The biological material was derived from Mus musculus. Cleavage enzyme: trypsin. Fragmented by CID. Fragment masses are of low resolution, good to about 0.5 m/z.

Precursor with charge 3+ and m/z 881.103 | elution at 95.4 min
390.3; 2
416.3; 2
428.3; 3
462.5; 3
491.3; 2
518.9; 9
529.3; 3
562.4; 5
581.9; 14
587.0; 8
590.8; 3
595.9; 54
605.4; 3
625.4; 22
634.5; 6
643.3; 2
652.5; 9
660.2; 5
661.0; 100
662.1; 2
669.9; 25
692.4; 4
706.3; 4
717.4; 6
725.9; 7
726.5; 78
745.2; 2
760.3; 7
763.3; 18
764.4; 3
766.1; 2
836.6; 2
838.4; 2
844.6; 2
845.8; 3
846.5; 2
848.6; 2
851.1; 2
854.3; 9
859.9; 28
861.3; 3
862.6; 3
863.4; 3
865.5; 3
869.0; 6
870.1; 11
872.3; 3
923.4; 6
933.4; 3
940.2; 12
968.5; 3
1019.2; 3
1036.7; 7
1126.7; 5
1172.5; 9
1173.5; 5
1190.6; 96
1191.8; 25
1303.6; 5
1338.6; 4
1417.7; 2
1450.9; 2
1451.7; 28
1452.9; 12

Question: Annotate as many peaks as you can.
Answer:
491.3 → y4
605.4 → y5 +N
706.3 → y6 +T
763.3 → y7 +G
933.4 → y9 +GI
1190.6 → y11 +PC[Carbamidomethyl]
595.9 → y11^2
1303.6 → y12 +I
652.5 → y12^2
859.9 → y17^2
760.3 → b5
923.4 → b6 +Y
1036.7 → b7 +L
518.9 → b7^2
1338.6 → b11
669.9 → b11^2
1451.7 → b12 +I
726.5 → b12^2
940.2 → b16^2
968.5 → b17^2 +G
1019.2 → b18^2 +T
1126.7 → b20^2 +NT
1172.5 → y11-18
661.0 → b11-18^2
717.4 → b12-18^2
764.4 → y7 M+1
1173.5 → y11-18 M+1
1191.8 → y11 M+1
1452.9 → b12 M+1

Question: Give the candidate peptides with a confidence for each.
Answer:
* [TMT6plex]-SC[Carbamidomethyl]SPVYLSGSAIPC[Carbamidomethyl]GIGTNTSQR, probability 0.99

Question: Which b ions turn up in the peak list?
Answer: b5, b6, b7, b11, b12, b16, b17, b18 and b20.

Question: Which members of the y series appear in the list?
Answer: y4, y5, y6, y7, y9, y11, y12 and y17.

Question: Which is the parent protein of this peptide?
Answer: Cilia- and flagella-associated protein 418 (Cfap418, Q3UJP5), residues 105 to 127.